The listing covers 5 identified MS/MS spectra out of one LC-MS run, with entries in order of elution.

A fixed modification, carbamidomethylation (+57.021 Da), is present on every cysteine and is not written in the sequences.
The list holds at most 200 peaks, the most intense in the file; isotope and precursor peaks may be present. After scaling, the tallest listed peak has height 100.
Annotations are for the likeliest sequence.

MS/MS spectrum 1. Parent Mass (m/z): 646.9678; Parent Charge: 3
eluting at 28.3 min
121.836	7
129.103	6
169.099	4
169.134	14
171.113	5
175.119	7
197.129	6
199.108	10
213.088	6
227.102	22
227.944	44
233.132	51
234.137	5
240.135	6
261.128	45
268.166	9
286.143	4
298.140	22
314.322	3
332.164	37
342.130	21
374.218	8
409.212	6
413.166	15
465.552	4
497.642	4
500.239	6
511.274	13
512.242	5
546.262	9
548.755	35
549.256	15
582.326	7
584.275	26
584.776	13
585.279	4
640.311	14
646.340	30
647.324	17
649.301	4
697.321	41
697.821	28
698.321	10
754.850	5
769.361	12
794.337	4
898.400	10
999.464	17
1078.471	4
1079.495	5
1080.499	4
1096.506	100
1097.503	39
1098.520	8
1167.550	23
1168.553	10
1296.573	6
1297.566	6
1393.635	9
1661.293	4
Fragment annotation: 175.119 [y1]; 374.218 [y3]; 511.274 [y4]; 640.311 [y5]; 769.361 [y6]; 898.400 [y7]; 999.464 [y8]; 1096.506 [y9]; 548.755 [y9++]; 1167.550 [y10]; 584.275 [y10++]; 1296.573 [y11]; 1393.635 [y12]; 697.321 [y12++]; 261.128 [b2]; 332.164 [b3]; 546.262 [b5]; 197.129 [b2-CH4SO]; 268.166 [b3-CH4SO]; 233.132 [a2]; 169.099 [int. AP]; 171.113 [int. AV]; 199.108 [int. PT]; 213.088 [int. DP]; 227.102 [int. PE]; 286.143 [int. AVD]; 298.140 [int. PEA]; 342.130 [int. DPE]; 413.166 [int. DPEA]; 234.137 [a2 M+1]; 549.256 [y9++ M+1]; 584.776 [y10++ M+1]; 585.279 [y10++ M+2]; 697.821 [y12++ M+1]; 698.321 [y12++ M+2]; 1097.503 [y9 M+1]; 1168.553 [y10 M+1]; 1297.566 [y11 M+1]
Matches:
* M[+15.9949]LAVDPEAPTEEEHAQR | high
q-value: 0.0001

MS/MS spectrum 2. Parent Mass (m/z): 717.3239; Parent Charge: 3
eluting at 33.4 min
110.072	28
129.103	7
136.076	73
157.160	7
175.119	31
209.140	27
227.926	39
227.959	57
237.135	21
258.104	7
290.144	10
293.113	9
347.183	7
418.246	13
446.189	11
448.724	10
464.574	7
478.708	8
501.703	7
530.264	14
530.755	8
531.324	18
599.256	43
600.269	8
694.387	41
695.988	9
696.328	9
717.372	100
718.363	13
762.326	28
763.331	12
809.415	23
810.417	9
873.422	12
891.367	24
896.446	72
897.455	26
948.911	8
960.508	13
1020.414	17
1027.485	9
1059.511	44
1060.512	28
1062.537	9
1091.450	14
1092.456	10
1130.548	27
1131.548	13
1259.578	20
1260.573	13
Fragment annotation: 175.119 [y1]; 290.144 [y2]; 418.246 [y3]; 531.324 [y4]; 694.387 [y5]; 809.415 [y6]; 896.446 [y7]; 448.724 [y7++]; 1059.511 [y8]; 530.264 [y8++]; 1130.548 [y9]; 1259.578 [y10]; 237.135 [b2]; 599.256 [b5]; 762.326 [b6]; 891.367 [b7]; 446.189 [b7++]; 1020.414 [b8]; 1091.450 [b9]; 948.911 [y15-NH3++]; 347.183 [b3-H2O]; 501.703 [b8-H2O++]; 209.140 [a2]; 695.988 [precursor-CH4SO+++]; 293.113 [int. YE]; 110.072 [Imm-H]; 136.076 [Imm-Y]; 696.328 [precursor-CH4SO+++ M+1]; 763.331 [b6 M+1]; 810.417 [y6 M+1]; 897.455 [y7 M+1]; 1060.512 [y8 M+1]; 1092.456 [b9 M+1]; 1131.548 [y9 M+1]; 1260.573 [y10 M+1]
Matches:
* HVQSM[+15.9949]YEEAYSDYLKDR | high
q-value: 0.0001

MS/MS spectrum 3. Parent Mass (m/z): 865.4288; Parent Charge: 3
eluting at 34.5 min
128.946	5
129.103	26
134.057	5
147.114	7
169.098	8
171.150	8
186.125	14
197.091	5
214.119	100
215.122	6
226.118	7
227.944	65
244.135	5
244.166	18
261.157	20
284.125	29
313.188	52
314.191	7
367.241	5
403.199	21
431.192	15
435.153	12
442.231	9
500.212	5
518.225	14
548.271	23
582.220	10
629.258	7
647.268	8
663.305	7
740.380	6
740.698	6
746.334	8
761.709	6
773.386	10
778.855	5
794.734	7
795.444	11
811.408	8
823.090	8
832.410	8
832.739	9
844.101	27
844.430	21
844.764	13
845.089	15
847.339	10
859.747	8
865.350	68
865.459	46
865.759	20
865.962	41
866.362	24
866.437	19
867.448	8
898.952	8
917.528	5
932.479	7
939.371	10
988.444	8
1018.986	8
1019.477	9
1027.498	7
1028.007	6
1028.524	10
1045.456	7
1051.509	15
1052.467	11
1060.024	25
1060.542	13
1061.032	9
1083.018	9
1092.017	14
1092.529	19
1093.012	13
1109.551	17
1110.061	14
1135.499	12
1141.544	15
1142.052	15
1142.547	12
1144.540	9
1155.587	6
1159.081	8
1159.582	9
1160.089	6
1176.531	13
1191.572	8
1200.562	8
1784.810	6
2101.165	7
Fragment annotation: 147.114 [y1]; 261.157 [y2]; 548.271 [y5]; 663.305 [y6]; 939.371 [y8]; 1052.467 [y9]; 898.952 [y15++]; 1027.498 [y17++]; 1092.017 [y18++]; 1141.544 [y19++]; 832.410 [y21+++]; 214.119 [b2]; 313.188 [b3]; 129.103 [y1-H2O]; 244.135 [y2-NH3]; 746.334 [y7-CH4SO]; 518.225 [y9-NH3++]; 1135.499 [y10-CH4SO]; 1018.986 [y17-NH3++]; 1060.024 [y18-CH4SO++]; 1083.018 [y18-H2O++]; 1109.551 [y19-CH4SO++]; 197.091 [b2-NH3]; 186.125 [a2]; 844.101 [precursor-CH4SO+++]; 859.747 [precursor-NH3+++]; 442.231 [int. NVVE]; 215.122 [b2 M+1]; 314.191 [b3 M+1]; 832.739 [y21+++ M+1]; 844.430 [precursor-CH4SO+++ M+1]; 844.764 [precursor-CH4SO+++ M+2]; 1028.007 [y17++ M+1]; 1110.061 [y19-CH4SO++ M+1]; 1142.052 [y19++ M+1]; 1142.547 [y19++ M+2]
Matches:
* VNVVEQEKIDKLM[+15.9949]IEM[+15.9949]DGTENK | high
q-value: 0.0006

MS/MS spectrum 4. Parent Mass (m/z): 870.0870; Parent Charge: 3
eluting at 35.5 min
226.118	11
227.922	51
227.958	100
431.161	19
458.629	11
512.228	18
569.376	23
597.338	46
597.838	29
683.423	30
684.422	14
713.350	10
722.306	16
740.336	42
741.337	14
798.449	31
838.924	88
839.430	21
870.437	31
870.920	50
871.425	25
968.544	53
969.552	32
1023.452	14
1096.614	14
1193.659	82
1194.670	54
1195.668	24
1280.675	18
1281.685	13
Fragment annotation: 569.376 [y5]; 683.423 [y6]; 798.449 [y7]; 968.544 [y9]; 1096.614 [y10]; 1193.659 [y11]; 597.338 [y11++]; 740.336 [b7]; 1023.452 [b10]; 512.228 [b10++]; 226.118 [int. PQ]; 431.161 [int. PGEM[+15.9949]]; 597.838 [y11++ M+1]; 684.422 [y6 M+1]; 741.337 [b7 M+1]; 969.552 [y9 M+1]; 1194.670 [y11 M+1]; 1195.668 [y11 M+2]
Matches:
* TQAQHSSPGEM[+15.9949]ASSPQGLDNPALLR | fairly high
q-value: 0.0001

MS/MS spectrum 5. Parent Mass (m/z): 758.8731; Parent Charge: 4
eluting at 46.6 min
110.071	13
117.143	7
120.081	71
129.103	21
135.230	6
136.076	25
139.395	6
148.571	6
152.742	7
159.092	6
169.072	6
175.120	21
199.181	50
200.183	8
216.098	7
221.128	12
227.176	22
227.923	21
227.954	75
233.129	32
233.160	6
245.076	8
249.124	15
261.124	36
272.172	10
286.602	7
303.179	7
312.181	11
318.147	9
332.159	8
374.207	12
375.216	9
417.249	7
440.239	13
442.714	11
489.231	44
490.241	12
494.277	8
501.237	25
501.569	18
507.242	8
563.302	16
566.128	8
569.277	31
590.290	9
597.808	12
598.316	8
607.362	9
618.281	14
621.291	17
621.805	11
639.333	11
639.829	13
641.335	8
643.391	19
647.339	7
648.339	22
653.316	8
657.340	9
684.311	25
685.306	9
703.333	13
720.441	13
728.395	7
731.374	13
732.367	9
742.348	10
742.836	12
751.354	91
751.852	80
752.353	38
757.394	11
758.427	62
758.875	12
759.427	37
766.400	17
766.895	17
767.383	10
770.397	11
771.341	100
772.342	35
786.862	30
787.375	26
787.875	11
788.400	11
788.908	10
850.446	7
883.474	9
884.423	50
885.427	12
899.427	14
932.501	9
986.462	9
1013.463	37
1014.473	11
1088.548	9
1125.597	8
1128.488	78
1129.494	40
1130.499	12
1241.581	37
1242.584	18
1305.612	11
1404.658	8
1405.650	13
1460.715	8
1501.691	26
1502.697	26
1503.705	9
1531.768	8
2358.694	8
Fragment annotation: 175.120 [y1]; 312.181 [y2]; 440.239 [y3]; 569.277 [y4]; 684.311 [y5]; 771.341 [y6]; 884.423 [y7]; 442.714 [y7++]; 1013.463 [y8]; 507.242 [y8++]; 1128.488 [y9]; 1241.581 [y10]; 621.291 [y10++]; 1404.658 [y11]; 1501.691 [y12]; 751.354 [y12++]; 501.237 [y12+++]; 786.862 [y13++]; 227.176 [b2]; 607.362 [b5]; 720.441 [b6]; 1125.597 [b9]; 563.302 [b9++]; 657.340 [b11++]; 1460.715 [b12]; 1531.768 [b13]; 766.400 [b13++]; 742.348 [y12-H2O++]; 742.836 [y12-NH3++]; 597.808 [b10-H2O++]; 648.339 [b11-H2O++]; 199.181 [a2]; 758.875 [precursor++++]; 221.128 [int. TF-CO]; 233.129 [int. PY-CO]; 245.076 [int. DE]; 249.124 [int. TF]; 261.124 [int. PY]; 332.159 [int. APY]; 374.207 [int. PYI]; 494.277 [int. IKDH]; 618.281 [int. PYIDE]; 110.071 [Imm-H]; 120.081 [Imm-F]; 136.076 [Imm-Y]; 200.183 [a2 M+1]; 501.569 [y12+++ M+1]; 751.852 [y12++ M+1]; 752.353 [y12++ M+2]; 766.895 [b13++ M+1]; 772.342 [y6 M+1]; 885.427 [y7 M+1]; 1014.473 [y8 M+1]; 1129.494 [y9 M+1]; 1130.499 [y9 M+2]; 1242.584 [y10 M+1]; 1405.650 [y11 M+1]; 1502.697 [y12 M+1]; 1503.705 [y12 M+2]
Matches:
* LIKDHLFEESTFAPYIDELSDEQHR | high
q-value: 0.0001

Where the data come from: Organisms in this study: Mus musculus and Heterocephalus glaber. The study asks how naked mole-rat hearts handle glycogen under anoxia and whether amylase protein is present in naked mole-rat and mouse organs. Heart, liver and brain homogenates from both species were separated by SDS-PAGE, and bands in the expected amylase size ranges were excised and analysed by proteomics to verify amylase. Experimental condition: extract: in-gel tryptic digest. Peptides were generated by digestion with trypsin. MS2 spectra: HCD, acquired on Orbitrap Exploris 480.